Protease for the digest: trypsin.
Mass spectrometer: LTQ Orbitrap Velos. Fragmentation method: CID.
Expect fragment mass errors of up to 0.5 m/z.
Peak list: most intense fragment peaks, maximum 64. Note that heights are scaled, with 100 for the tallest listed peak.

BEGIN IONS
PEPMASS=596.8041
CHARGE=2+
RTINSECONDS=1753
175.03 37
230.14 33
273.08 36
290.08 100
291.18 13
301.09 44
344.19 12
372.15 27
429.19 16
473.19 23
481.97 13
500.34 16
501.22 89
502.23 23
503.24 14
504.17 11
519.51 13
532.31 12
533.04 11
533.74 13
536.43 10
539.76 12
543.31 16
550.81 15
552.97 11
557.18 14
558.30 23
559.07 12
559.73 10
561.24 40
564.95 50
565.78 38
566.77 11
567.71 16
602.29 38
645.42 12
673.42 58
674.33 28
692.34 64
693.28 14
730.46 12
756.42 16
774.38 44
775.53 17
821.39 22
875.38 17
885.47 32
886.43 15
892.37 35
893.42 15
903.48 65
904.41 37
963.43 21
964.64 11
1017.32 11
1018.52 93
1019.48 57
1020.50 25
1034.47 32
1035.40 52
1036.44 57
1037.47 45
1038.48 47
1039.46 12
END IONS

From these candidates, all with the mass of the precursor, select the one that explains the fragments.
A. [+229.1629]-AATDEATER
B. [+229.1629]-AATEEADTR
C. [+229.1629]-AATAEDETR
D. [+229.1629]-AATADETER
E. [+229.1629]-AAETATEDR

Option E: [+229.1629]-AAETATEDR. Matched ions (b and y): 7 for A, 8 for B, 8 for C, 7 for D and 13 for E.

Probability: 99%
Fragment matches: [(175.03, "y1"), (273.08, "a1"), (290.08, "y2"), (301.09, "b1"), (344.19, "a2"), (372.15, "b2"), (473.19, "a3"), (501.22, "b3"), (502.23, "b3 M+1"), (602.29, "b4"), (673.42, "b5"), (674.33, "b5 M+1"), (692.34, "y6"), (693.28, "y6 M+1"), (756.42, "b6-18"), (774.38, "b6"), (775.53, "b6 M+1"), (821.39, "y7"), (875.38, "y8-17 or a7"), (892.37, "y8"), (893.42, "y8 M+1"), (903.48, "b7"), (904.41, "b7 M+1"), (1018.52, "b8"), (1019.48, "b8 M+1")]